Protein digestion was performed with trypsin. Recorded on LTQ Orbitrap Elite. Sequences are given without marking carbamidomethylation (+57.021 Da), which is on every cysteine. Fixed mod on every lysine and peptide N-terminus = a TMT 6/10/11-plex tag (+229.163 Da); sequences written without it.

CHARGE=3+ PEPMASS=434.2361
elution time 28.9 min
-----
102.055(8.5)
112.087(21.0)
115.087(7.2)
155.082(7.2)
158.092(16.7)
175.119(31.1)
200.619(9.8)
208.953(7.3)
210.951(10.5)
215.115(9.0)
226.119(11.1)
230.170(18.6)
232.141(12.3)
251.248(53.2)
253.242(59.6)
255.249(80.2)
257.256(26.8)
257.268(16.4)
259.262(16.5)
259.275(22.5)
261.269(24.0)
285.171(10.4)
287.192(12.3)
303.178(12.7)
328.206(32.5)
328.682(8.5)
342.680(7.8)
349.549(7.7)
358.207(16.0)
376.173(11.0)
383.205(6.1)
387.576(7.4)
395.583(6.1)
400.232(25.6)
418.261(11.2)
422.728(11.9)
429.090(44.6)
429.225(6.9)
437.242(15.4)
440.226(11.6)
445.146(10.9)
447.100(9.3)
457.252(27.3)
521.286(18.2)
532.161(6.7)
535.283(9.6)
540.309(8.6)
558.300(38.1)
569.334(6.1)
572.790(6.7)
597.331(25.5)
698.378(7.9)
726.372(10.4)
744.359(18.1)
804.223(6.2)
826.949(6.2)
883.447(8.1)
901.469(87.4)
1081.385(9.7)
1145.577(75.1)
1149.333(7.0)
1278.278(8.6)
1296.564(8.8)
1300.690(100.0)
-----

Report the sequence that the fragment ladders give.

At charge 3+, a precursor m/z of 434.2361 gives a neutral mass of 1299.686 Da.

y series (read from the C-terminus; start 19.018, water plus a proton):
y1 175.119: +156.101 = R
y2 232.141: +57.022 = G
y3 303.178: +71.037 = A
y4 400.232: +97.054 = P
y5 457.252: +57.020 = G
y6 558.300: +101.048 = T
y8 744.359: +186.059 = a gap that may be A + D, or E + G (this step gives no order)
From the final y ion to the full peptide (MH+): 556.33 = an unread stretch

We read the b series from the N-terminus, starting from a proton (1.007):
b1 287.192: +286.185 = G with the terminal +229.16
b? 901.469: +614.277 = an unread stretch

From b 287.192, y 744.359 and the neutral mass: 270.15 = a gap that may be N + R (this step gives no order)

Reading, N- to C-terminus: G[gap 270.15][gap 186.059]TGPAGR (unresolved stretches are given as masses).

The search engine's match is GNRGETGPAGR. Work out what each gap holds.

NR weighs 270.144, for the gap of 270.15.
GE weighs 186.064, for the gap of 186.059.
Calculated mass 1299.685 Da; observed 1299.686 Da.

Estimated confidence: near certain
Peak labels:
y1 +R	175.119
y2 +G	232.141
y3 +A	303.178
y4 +P	400.232
y4^2	200.619
y5 +G	457.252
y6 +T	558.300
y8 +GE	744.359
b1 +G	287.192
b6^2	422.728
b7 +G	901.469
b9^2 +PA	535.283
y1-NH3	158.092
y2-NH3	215.115
y4-NH3	383.205
y5-NH3	440.226
b3-NH3	540.309
b4-NH3	597.331
b5-NH3	726.372
prec	1300.690
int(GPA)	226.119
imm. E	102.055
imm. R-NH3	112.087
cleaved tag	230.170